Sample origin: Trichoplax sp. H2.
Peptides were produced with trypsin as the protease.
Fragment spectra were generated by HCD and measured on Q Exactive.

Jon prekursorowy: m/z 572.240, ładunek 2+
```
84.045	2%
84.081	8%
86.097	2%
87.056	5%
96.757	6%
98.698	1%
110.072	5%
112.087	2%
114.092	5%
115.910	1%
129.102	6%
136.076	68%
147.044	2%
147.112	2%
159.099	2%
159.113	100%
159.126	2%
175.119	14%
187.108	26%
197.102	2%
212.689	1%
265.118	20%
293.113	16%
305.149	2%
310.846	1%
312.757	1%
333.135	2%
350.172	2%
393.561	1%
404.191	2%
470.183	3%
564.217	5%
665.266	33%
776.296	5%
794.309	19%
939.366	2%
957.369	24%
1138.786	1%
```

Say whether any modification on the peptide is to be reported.
Reportable modification: yes; carbamidomethylation on C6.

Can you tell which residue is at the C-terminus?
Arginine, R.

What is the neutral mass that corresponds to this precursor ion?
M = (m/z − 1.00728) × 2 = 1142.465 Da.

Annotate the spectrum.
84.045 = immonium E-H2O | 87.056 = immonium N | 112.087 = immonium R-NH3 | 136.076 = immonium Y | 159.113 = a2 | 175.119 = y1 | 187.108 = b2 | 265.118 = YE-CO internal | 293.113 = YE internal | 333.135 = y5^2 | 350.172 = b3 | 404.191 = y3 | 470.183 = y7-H2O^2 | 564.217 = y4 | 665.266 = y5 | 776.296 = y6-H2O | 794.309 = y6 | 939.366 = y7-H2O | 957.369 = y7

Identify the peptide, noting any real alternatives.
SVYETC(cam)NDR
How sure: 99%

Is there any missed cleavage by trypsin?
No, none.

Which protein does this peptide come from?
Ubiquinol-cytochrome C reductase hinge domain-containing protein (TRIADDRAFT_63457, B3RIF7, Trichoplax adhaerens), residues 73 to 81.

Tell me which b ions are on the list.
b2 and b3.

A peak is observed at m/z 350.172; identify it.
m/z 350.172 is b3: the first 3 residues (SVY), charge 1+.